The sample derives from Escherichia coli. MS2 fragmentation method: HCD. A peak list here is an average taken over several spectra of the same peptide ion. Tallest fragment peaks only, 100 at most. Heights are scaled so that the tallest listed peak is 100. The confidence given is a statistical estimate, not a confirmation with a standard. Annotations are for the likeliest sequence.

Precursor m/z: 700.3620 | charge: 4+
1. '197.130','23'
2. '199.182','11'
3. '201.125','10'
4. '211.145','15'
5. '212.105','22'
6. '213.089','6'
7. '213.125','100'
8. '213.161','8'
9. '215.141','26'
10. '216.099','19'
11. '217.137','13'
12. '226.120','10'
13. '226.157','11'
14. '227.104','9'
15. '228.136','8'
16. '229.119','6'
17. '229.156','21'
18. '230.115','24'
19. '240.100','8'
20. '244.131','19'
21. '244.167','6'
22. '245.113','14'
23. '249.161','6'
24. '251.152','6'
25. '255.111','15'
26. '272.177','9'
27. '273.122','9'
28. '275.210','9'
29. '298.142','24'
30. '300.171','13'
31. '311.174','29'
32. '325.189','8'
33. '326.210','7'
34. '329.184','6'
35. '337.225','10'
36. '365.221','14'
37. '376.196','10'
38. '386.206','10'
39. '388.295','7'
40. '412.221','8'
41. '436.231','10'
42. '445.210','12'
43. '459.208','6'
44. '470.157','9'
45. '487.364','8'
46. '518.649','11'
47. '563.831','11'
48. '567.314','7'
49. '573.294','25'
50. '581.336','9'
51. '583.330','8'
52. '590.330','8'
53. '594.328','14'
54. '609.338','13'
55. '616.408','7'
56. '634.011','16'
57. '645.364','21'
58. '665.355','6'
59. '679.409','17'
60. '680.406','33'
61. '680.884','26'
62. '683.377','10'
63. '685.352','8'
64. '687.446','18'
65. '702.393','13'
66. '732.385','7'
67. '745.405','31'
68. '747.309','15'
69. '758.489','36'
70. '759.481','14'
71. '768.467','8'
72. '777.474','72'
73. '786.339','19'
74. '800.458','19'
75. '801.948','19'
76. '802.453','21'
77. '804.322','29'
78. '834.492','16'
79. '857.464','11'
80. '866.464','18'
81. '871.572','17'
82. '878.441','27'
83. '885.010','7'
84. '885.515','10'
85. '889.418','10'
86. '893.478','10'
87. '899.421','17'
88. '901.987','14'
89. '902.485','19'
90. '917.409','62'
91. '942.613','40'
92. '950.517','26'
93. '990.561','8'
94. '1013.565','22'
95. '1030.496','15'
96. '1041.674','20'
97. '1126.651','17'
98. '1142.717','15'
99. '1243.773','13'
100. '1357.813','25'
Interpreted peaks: y3 +FNR 436.23; y4 +H 573.29; y6 +VK 800.46; y8 +NV 1013.57; y9 +I 1126.65; y9 2+ 563.83; y10 2+ +Y 645.36; y11 2+ +A 680.88; y12 2+ +E 745.41; y13 2+ +L 801.95; y14 2+ +E 866.46; y15 2+ +A 901.99; y16 2+ +P 950.52; y16 3+ 634.01; b2 +IW 300.17; b6 786.34; b7 +L 899.42; y14-H2O 2+ 857.46; y15-NH3 2+ 893.48; a2 272.18; internal PAE 298.14; y13 2+ iso1 802.45; y15 2+ iso1 902.49
Matches:
  IWQQDDLPAELEAYINVVKHFNR - 99%
Mods: none
Calculated mass: 2797.4188 Da
Matched intensity: 25%
Bonds covered: 14 of 22
Order taken from the database: I1-W2, Q3-D6, N16-V17, V18-K19, F21-R23